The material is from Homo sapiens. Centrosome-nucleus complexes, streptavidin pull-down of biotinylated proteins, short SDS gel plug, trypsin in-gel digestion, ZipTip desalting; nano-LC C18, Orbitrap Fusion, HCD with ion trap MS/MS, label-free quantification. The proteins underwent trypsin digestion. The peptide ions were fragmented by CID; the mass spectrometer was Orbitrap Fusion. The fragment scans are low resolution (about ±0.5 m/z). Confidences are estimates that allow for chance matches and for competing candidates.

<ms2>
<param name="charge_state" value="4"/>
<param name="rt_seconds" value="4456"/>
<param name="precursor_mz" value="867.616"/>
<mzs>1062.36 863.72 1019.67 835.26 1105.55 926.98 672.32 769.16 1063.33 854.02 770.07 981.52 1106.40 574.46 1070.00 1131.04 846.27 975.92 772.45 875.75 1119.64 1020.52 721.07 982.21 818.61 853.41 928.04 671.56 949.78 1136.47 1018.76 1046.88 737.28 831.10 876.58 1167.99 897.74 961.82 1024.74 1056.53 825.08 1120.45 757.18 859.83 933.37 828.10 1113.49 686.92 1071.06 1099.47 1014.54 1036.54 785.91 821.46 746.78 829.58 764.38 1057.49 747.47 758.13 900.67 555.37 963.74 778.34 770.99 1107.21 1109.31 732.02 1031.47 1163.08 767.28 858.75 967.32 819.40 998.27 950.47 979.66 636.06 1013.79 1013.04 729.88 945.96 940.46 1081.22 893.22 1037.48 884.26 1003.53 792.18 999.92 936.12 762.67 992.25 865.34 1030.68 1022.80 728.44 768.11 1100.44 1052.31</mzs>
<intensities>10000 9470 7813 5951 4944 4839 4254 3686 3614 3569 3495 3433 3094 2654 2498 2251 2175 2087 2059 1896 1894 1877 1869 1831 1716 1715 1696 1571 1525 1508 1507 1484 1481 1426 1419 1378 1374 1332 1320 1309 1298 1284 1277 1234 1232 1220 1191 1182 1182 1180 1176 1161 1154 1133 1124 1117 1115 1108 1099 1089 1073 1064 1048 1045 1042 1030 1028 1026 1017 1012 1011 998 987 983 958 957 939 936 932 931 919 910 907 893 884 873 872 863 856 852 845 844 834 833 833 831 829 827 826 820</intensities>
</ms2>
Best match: GPEENYSRPEAPNEFYDGDHDNDKESDVEI
Chance of being right: 0.99
Other candidates: none
PTMs: none
Molecular formula: C146H207N39O60
Theoretical neutral mass: 3466.4345 Da
Matched intensity: 20%
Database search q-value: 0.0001
Protein match: Histone deacetylase 3 (HDAC3, O15379)
Organism: Homo sapiens
Measured neutral mass: 3466.435 Da
Marked peaks: 672.32: b6-H2O, 769.16: b20+++, 926.98: y24+++, 933.37: b8, 981.52: y25+++, 1062.36: y27+++, 1105.55: y28+++, 1119.64: y19++